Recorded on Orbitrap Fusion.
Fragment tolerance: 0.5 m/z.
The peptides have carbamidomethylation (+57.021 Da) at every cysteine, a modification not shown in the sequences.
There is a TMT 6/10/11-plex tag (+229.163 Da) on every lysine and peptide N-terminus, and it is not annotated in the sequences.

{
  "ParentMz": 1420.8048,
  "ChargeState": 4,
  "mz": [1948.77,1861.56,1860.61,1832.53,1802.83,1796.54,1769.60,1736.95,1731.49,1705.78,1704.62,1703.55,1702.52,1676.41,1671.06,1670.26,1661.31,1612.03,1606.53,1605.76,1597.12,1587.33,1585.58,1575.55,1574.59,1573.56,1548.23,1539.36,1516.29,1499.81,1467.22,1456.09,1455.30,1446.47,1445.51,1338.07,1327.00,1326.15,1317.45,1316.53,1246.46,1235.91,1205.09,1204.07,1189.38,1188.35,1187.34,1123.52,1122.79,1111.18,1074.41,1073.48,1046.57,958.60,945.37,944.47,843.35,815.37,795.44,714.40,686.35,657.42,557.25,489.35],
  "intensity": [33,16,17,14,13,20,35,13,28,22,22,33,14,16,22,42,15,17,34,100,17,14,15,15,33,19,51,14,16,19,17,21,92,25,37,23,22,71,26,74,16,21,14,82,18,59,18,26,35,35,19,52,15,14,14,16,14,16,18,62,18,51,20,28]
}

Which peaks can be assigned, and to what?
y2 (489.35) | b3 (557.25) | y4 (657.42) | b4 (686.35) | y5 (714.40) | y12²⁺ (795.44) | b5 (815.37) | y6 (843.35) | b6 (944.47) | y7 (958.60) | y16²⁺ (1046.57) | b7 or y8 (1073.48) | y17²⁺ (1111.18) | y19²⁺ (1204.07) | b19²⁺ (1235.91) | y21²⁺ (1326.15) | y23²⁺ (1455.30) | y25²⁺ (1548.23) | b25²⁺ or b12 (1573.56) | y26-NH3²⁺ or y26-H2O²⁺ (1597.12) | y26²⁺ (1605.76) | y27-H2O²⁺ (1661.31) | y27²⁺ (1670.26) | y29²⁺ (1796.54) | y30²⁺ (1860.61)

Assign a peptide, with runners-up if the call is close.
EVVEEEENGAEEEEEET(+79.97)AEDGEEEDEGEEEDEEEEEEDDEGPALK - near certain, 99%

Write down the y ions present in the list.
y2, y4, y5, y6, y7, y12, y16, y17, y19, y21, y23, y25, y26, y27, y29 and y30.

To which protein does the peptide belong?
Parathymosin (PTMS, P20962), residues 36 to 80.